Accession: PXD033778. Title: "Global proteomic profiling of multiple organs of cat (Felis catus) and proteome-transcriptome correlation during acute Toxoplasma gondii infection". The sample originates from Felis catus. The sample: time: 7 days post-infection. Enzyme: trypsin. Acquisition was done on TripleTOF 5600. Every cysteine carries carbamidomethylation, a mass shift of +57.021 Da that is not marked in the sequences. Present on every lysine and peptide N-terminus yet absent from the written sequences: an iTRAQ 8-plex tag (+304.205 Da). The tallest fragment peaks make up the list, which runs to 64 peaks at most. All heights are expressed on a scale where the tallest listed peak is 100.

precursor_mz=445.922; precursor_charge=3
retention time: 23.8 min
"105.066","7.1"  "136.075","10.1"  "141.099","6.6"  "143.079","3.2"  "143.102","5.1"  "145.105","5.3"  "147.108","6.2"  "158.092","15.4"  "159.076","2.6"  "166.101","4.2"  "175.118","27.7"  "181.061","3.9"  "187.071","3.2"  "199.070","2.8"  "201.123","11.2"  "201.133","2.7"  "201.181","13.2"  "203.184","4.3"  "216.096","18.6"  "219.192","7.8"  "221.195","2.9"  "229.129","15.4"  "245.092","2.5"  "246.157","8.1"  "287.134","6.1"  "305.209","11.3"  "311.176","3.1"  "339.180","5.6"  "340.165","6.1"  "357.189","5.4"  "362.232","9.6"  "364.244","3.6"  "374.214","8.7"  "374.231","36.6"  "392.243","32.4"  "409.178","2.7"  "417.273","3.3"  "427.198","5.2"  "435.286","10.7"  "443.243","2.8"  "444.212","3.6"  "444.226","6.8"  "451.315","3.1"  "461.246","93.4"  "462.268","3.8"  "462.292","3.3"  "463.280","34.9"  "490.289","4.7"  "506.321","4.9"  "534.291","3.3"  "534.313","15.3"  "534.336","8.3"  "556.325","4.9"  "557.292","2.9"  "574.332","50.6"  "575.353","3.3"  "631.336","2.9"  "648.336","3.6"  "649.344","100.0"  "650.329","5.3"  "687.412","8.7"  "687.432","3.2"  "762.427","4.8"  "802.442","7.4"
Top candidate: SAADIISQAR 0.99
Mods: only the fixed ones
Elemental formula: C49[13C]7H98N17[15N]O19
Monoisotopic mass: 1334.7461 Da
Matched intensity: 71%
Cleavages seen: 9 of 9
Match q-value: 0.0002
Precursor neutral mass: 1334.744 Da
Ions assigned:
"105.066","7.1"[unassigned]  "136.075","10.1"[unassigned]  "141.099","6.6"[unassigned]  "143.079","3.2"[int AA]  "143.102","5.1"[unassigned]  "145.105","5.3"[unassigned]  "147.108","6.2"[unassigned]  "158.092","15.4"[y1-NH3+]  "159.076","2.6"[int AD-CO]  "166.101","4.2"[unassigned]  "175.118","27.7"[y1+]  "181.061","3.9"[unassigned]  "187.071","3.2"[int AD]  "199.070","2.8"[unassigned]  "201.123","11.2"[int IS]  "201.133","2.7"[unassigned]  "201.181","13.2"[unassigned]  "203.184","4.3"[unassigned]  "216.096","18.6"[int SQ]  "219.192","7.8"[unassigned]  "221.195","2.9"[unassigned]  "229.129","15.4"[y2-NH3+]  "245.092","2.5"[unassigned]  "246.157","8.1"[y2+]  "287.134","6.1"[int SQA]  "305.209","11.3"[intact tag]  "311.176","3.1"[unassigned]  "339.180","5.6"[unassigned]  "340.165","6.1"[unassigned]  "357.189","5.4"[y3-NH3+]  "362.232","9.6"[unassigned]  "364.244","3.6"[a1+]  "374.214","8.7"[y3+]  "374.231","36.6"[unassigned]  "392.243","32.4"[b1+]  "409.178","2.7"[unassigned]  "417.273","3.3"[unassigned]  "427.198","5.2"[unassigned]  "435.286","10.7"[a2+]  "443.243","2.8"[unassigned]  "444.212","3.6"[unassigned]  "444.226","6.8"[y4-NH3+]  "451.315","3.1"[unassigned]  "461.246","93.4"[y4+]  "462.268","3.8"[unassigned]  "462.292","3.3"[unassigned]  "463.280","34.9"[b2+]  "490.289","4.7"[unassigned]  "506.321","4.9"[a3+]  "534.291","3.3"[unassigned]  "534.313","15.3"[b3+]  "534.336","8.3"[unassigned]  "556.325","4.9"[y5-H2O+]  "557.292","2.9"[unassigned]  "574.332","50.6"[y5+]  "575.353","3.3"[unassigned]  "631.336","2.9"[b4-H2O+]  "648.336","3.6"[unassigned]  "649.344","100.0"[b4+]  "650.329","5.3"[unassigned]  "687.412","8.7"[y6+]  "687.432","3.2"[unassigned]  "762.427","4.8"[b5+]  "802.442","7.4"[y7+]